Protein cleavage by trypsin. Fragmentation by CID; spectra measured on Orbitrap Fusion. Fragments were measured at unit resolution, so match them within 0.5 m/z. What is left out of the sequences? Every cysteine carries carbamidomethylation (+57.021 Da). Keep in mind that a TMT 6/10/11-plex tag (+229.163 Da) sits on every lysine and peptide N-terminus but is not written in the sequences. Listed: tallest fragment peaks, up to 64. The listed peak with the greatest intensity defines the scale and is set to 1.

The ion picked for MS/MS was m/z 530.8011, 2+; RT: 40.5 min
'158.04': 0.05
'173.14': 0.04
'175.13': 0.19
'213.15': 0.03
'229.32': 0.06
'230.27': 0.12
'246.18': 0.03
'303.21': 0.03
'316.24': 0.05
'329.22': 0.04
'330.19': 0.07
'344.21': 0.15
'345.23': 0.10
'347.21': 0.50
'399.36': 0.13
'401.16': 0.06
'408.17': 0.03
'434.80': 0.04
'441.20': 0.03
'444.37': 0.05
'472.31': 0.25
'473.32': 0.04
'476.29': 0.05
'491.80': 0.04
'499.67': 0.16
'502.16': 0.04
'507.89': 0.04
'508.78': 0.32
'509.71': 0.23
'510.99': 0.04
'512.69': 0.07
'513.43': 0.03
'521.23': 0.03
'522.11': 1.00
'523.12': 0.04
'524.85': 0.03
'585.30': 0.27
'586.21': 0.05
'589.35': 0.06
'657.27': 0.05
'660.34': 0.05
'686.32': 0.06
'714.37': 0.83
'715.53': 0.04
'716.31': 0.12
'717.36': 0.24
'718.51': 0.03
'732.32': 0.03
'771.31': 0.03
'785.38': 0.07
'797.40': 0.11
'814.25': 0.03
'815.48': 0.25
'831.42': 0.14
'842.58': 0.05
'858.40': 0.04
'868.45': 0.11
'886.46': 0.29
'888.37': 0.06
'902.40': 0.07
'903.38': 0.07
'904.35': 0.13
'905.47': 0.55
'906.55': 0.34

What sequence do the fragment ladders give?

The precursor is at m/z 530.8011, its charge is 2+, and its neutral mass is 1059.588 Da.

With water plus a proton (19.018) as the starting point, the y ladder from the C-terminus reads:
y1 175.13: +156.11 = R
y2 246.18: +71.05 = A
y3 347.21: +101.03 = T
y4 476.29: +129.08 = E
y5 589.35: +113.06 = L/I
y6 660.34: +70.99 = A
y7 717.36: +57.02 = G
From the end of the y ladder to the whole peptide (MH+): 343.23 = N with the terminal +229.16

b series (read from the N-terminus; start 1.007, a proton):
b1 344.21: +343.20 = N with the terminal +229.16
b2 401.16: +56.95 = G
b3 472.31: +71.15 = A
b4 585.30: +112.99 = L/I
b5 714.37: +129.07 = E
b6 815.48: +101.11 = T
b7 886.46: +70.98 = A
MH+ - H2O - last b ion: 156.12 = R

For the matched peptide, NGALETAR, the calculated mass is 1059.588 Da. Telling L from I takes more than these masses.

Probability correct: 0.99
Peaks accounted for:
y1 175.13
y2 246.18
y3 347.21
y4 476.29
y5 589.35
y6 660.34
y7 717.36
b1 344.21
b2 401.16
b3 472.31
b4 585.30
b5 714.37
b6 815.48
b7 886.46
y1-NH3 158.04
y3-H2O 329.22
y3-NH3 330.19
b6-H2O 797.40
b7-H2O 868.45
a1 316.24
a3 444.37
parent-H2O++ 522.11
b3 isotope 473.32
b4 isotope 586.21
b5 isotope 715.53
y7 isotope 718.51